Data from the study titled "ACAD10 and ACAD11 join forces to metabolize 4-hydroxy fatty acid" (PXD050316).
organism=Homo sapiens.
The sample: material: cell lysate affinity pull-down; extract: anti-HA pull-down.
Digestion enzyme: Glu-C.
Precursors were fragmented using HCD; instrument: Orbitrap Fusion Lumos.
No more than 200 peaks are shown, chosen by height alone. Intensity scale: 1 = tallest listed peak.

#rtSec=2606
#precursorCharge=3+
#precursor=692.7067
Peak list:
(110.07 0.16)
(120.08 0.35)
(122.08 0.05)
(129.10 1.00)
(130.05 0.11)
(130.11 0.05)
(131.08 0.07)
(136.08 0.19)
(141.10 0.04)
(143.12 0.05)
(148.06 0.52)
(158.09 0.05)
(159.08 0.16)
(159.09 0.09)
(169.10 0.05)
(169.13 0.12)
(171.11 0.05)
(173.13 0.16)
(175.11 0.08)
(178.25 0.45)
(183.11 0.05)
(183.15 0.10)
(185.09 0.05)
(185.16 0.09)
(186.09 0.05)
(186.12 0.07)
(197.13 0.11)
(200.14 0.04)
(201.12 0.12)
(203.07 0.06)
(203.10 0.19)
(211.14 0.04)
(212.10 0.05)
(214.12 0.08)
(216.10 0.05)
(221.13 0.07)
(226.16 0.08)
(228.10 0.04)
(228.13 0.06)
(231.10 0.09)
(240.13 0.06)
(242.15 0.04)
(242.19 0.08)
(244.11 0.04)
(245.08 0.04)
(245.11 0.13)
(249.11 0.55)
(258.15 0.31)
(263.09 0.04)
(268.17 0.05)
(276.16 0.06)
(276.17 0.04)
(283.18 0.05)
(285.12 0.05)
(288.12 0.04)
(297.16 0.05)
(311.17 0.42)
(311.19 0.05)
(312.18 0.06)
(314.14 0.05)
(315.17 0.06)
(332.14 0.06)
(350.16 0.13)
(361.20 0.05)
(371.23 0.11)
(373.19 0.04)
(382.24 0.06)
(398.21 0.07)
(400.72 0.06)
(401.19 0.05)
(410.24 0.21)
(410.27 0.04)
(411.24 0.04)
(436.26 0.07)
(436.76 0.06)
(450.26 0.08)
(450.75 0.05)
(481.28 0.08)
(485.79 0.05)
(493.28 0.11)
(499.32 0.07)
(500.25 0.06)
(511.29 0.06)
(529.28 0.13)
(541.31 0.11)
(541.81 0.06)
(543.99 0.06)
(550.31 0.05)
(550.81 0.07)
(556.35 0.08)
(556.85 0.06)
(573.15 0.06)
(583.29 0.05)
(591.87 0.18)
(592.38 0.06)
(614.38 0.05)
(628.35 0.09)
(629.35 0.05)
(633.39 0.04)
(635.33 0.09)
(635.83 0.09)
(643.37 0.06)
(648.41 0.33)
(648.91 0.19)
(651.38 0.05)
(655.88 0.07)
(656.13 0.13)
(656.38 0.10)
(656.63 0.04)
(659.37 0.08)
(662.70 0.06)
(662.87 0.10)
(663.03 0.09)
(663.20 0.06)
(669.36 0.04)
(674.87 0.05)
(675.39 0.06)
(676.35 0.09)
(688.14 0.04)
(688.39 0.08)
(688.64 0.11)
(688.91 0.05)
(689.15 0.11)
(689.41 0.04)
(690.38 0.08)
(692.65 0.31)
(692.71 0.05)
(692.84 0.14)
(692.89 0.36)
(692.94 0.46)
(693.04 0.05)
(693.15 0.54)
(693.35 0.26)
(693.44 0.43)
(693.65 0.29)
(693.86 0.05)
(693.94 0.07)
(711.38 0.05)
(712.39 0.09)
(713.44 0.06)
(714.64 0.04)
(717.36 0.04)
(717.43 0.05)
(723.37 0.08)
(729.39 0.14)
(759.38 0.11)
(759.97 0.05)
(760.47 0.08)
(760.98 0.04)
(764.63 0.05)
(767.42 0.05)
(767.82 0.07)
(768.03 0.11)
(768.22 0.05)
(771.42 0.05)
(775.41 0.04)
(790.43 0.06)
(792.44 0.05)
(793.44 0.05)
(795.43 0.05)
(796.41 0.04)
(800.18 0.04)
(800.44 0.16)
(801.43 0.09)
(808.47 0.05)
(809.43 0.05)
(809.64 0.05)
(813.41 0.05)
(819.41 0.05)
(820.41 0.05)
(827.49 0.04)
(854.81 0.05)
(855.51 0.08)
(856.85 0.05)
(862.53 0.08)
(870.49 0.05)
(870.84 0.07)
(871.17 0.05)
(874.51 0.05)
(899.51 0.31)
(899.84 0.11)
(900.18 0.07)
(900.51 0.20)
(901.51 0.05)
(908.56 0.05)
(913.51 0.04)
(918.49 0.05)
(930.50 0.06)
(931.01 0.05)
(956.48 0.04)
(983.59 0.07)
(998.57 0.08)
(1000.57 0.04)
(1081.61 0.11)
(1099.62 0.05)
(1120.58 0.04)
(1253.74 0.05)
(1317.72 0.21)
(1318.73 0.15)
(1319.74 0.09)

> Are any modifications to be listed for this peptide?
Yes; oxidation on M8.

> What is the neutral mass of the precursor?
Multiplying (m/z − 1.00728) by 3 gives a neutral mass of 2075.098 Da.

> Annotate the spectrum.
y1 +E (148.06); y2 +T (249.11); y3 +T (350.16); y7 (759.38); b2 +TG (159.08); b3 +V (258.15); b4 +L (371.23); b5 +K (499.32); b8 +PGM(ox) (800.44); b8^2+ (400.72); b9 +V (899.51); b9^2+ (450.26); b10 +V (998.57); b11 +T (1099.62); b11^2+ (550.31); b13 +FA (1317.72); b13^2+ (659.37); y1-H2O (130.05); y2-H2O (231.10); y3-H2O (332.14); b3-H2O (240.13); b11-H2O (1081.61); b11-H2O^2+ (541.31); a2 (131.08); int. APV (268.17); int. KPG (283.18); int. NVT-H2O (297.16); int. PVN (311.17); int. NVT (315.17); int. PGM(ox)V (401.19); int. PVNV (410.24); int. PGM(ox)VV (500.25); int. PVNVT (511.29); imm. F (120.08); int. PVN isotope (312.18); int. PVNV isotope (411.24); b11-H2O^2+ isotope (541.81); b11^2+ isotope (550.81); b8 isotope (801.43); b9 isotope (900.51); b9 2nd isotope (901.51); b13 isotope (1318.73); b13 2nd isotope (1319.74)

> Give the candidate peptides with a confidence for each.
TGVLKPGM(ox)VVTFAPVNVTTE
Estimated probability: 95%
Next best: none found